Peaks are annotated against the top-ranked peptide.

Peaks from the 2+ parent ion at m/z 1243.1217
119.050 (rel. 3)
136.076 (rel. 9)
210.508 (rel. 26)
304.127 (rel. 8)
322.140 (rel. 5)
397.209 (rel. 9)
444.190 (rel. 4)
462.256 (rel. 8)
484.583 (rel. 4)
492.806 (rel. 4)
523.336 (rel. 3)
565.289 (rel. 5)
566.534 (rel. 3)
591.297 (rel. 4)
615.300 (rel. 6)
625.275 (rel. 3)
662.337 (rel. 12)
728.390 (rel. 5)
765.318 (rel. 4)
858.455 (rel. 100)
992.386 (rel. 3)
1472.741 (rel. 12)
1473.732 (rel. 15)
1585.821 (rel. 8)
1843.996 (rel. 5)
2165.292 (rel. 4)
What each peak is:
m/z 858.455: y8
m/z 1473.732: y14 isotope
m/z 662.337: y6
m/z 1472.741: y14
m/z 136.076: Imm-Y
m/z 397.209: PVAE internal
m/z 304.127: b3-H2O
m/z 462.256: y4
m/z 1585.821: y15
m/z 322.140: b3
m/z 591.297: y5
Proposed peptides: {"GTYASYSAVISDAELVPVAESVEK": 0.90}
Molecular formula: C110H173N25O40; Monoisotopic mass: 2484.2272 Da; Error: +0.7 ppm; Intensity explained: 70%; Backbone bonds with an ion: 7 of 23; Protein: Uncharacterized peptidase YqhT (yqhT, P54518); Location: 100-123; Species: Bacillus subtilis; Observed mass: 2484.229 Da; Specificity: one end was not made by the enzyme

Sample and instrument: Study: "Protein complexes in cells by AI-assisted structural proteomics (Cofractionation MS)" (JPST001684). Sample organism: Bacillus subtilis subsp. subtilis str. 168. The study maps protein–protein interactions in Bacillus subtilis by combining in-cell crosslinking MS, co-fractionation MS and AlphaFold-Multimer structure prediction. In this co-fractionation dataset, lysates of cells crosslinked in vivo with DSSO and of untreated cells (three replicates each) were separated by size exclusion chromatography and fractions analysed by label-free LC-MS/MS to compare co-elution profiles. Sample conditions: strain: 168. Protein digestion was performed with trypsin. Measurements were performed with Q Exactive as the instrument.